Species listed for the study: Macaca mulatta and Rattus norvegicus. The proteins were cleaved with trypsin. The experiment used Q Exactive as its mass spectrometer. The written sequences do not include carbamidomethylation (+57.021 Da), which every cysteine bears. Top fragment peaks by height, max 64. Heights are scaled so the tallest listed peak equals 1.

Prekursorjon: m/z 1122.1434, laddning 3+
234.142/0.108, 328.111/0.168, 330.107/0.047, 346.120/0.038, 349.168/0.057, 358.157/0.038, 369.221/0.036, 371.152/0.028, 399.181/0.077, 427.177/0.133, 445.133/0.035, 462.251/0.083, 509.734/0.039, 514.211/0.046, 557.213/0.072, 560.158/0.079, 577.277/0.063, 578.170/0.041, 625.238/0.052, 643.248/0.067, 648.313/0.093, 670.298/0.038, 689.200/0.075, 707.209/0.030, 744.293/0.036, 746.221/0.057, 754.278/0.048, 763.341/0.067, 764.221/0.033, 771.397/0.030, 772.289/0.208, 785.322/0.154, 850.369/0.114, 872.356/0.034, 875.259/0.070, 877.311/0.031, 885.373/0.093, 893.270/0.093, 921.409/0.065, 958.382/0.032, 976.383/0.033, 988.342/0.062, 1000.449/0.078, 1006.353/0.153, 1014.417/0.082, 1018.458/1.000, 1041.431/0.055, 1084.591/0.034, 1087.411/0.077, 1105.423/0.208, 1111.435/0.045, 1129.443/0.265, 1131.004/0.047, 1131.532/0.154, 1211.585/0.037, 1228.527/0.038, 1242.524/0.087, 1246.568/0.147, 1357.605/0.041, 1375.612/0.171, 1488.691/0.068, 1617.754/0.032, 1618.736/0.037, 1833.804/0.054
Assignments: y2 234.142; y3 349.168; y4 462.251; y5 577.277; y6 648.313; y7 763.341; y8 850.369; y9 921.409; y10 1018.458; y10^2+ 509.734; y11 1131.532; y12 1246.568; y13 1375.612; y14 1488.691; y17 1833.804; b5 578.170; b6 707.209; b8 893.270; b9 1006.353; b10 1105.423; y10-18 1000.449; y13-18 1357.605; b3-18 330.107; b4-18 445.133; b5-18 560.158; b6-18 689.200; b7-18 746.221; b8-18 875.259; b9-18 988.342; b10-64 1041.431; b10-18 1087.411; internal-PDD 328.111; internal-SEE 346.120; internal-IED 358.157; internal-PASD 371.152; internal-VPDD 427.177; internal-PDDVS 514.211; internal-PASDAD 557.213; internal-PDDVSE 643.248
Best match: EAM[+15.9949]DDEGELVPDDVSEEIEDLPASDADLDSK - confident, 99%
Elemental formula: C137H214N32O64S
Monoisotopic mass: 3363.4195 Da
Intensity explained: 71%
Cleavages seen: 19 of 30
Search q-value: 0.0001
Neutral mass: 3363.408 Da
Order taken from the database: E1-D5, G7-E8, P11-V14, S15-E17, S30-K31